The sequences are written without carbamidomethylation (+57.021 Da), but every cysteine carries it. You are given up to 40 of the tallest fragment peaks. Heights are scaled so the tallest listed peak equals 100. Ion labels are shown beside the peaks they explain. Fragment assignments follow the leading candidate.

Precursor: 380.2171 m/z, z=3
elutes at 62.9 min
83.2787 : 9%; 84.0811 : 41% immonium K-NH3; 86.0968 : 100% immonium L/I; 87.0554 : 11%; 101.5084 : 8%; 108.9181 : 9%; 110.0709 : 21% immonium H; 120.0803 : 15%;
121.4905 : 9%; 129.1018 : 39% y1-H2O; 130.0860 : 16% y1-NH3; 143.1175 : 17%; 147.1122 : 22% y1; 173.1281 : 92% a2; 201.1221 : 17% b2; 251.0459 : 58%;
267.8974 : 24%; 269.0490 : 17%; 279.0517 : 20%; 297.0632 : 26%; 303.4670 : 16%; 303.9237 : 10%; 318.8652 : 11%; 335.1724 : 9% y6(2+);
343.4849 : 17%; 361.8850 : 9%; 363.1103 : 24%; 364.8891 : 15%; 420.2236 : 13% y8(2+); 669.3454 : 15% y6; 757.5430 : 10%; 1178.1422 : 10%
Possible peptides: {"SLVGIAHAGWK": 0.90}
Modified residues: none; Calculated mass: 1137.6295 Da; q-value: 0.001; Protein match: Purine nucleoside phosphorylase (BATR1942_05480, A0ABN3Z8Z6); Location: 143-153; Protein's organism: Bacillus atrophaeus; Precursor neutral mass: 1137.629 Da

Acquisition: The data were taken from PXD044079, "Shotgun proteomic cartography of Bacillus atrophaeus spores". The sample was taken from Bacillus atrophaeus ATCC 9372. Shotgun proteomics was used to catalogue the proteome of Bacillus atrophaeus spores, a biological indicator used to test decontamination procedures. Four spore protein samples were analysed. enzyme=trypsin. Spectra were acquired on Q Exactive HF.